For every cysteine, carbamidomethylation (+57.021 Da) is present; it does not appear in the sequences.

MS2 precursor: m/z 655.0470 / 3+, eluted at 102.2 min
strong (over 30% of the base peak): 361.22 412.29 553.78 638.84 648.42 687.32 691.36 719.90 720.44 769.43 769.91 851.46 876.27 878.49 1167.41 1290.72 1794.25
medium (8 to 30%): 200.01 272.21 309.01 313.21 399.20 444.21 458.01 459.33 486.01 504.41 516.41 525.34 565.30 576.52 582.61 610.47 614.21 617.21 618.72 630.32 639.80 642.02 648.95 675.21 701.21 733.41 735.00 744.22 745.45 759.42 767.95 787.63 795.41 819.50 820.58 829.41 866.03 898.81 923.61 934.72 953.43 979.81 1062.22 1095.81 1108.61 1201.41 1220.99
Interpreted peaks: 687.32 is y6 | 458.01 is y9^2+ +GLG | 691.36 is y13^2+ | 719.90 is y14^2+ +G | 769.43 is y15^2+ +V | 876.27 is y17^2+ +NV | 582.61 is b6 | 934.72 is b9 +RPV | 553.78 is b11^2+ +DG | 610.47 is b12^2+ +L | 638.84 is b13^2+ +G | 787.63 is b16^2+ +PIS | 851.46 is b17^2+ +Q | 923.61 is y18-18^2+ | 516.41 is b10-18^2+ | 735.00 is b15-18^2+ | 525.34 is b5 or b10^2+ | 630.32 is b13-17^2+ or b13-18^2+ | 744.22 is b15^2+ or y7
Suggested sequence: VLNVVGRPVDGLGPISQDK [99%]
Molecular formula: C86H147N25O27
Calculated mass: 1962.0898 Da
From protein: ATP synthase subunit beta (atpD, A0A975BXK7)
Residues: 95-113
Measured neutral mass: 1962.119 Da

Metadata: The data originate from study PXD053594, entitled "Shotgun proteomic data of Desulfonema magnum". Source species: Desulfonema magnum str. Montpellier. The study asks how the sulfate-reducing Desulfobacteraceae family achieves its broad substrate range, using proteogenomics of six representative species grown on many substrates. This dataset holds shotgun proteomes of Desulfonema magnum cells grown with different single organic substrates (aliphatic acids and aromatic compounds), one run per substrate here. Cell pellets lysed in urea/thiourea buffer, reduced, alkylated, in-solution trypsin digest (1 µg); nanoLC trap-column with 25 cm C18 column, 240 min gradient; captive spray ESI, amaZon speed ETD ion trap, positive mode, top-20 MS/MS. Conditions of this sample: material: cells; medium: 4-hydroxybenzoate; extract: whole-cell lysate, in-solution tryptic digest (shotgun). Proteins were cut into peptides with trypsin. Instrument for these spectra: Bruker Daltonics amaZon series. MS2 resolution: low (0.5 m/z tolerance).